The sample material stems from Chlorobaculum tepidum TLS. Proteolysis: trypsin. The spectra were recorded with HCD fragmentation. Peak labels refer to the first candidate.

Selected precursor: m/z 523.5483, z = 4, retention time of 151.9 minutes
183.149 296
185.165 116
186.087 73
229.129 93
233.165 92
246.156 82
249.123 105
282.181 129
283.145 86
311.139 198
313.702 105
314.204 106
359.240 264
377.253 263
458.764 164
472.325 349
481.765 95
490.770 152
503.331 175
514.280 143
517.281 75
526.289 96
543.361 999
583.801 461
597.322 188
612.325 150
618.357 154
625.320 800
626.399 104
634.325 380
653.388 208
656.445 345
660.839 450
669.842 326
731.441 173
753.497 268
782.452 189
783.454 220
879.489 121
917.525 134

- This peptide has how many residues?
  19 residues.

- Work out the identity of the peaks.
  246.156 y2 | 359.240 y3 | 472.325 y4 | 543.361 y5 | 656.445 y6 | 753.497 y7 | 377.253 y7^2 | 653.388 b5 | 879.489 b7 | 490.770 b8^2 | 526.289 b9^2 | 583.801 b10^2 | 634.325 b11^2 | 669.842 b12^2 | 229.129 y2-17 | 481.765 b8-18^2 | 517.281 b9-18^2 | 625.320 b11-18^2 | 660.839 b12-18^2 | 185.165 a2 | 282.181 int. APL

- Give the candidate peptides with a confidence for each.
    LVFRHPETADTAPLALIAR [near certain]
Likely interfering peptide: LLRDGVQIFEGQLDSLKR/4 at m/z 522.55, with 503.331 y4 | 618.357 y5 | 731.441 y6 | 782.452 b7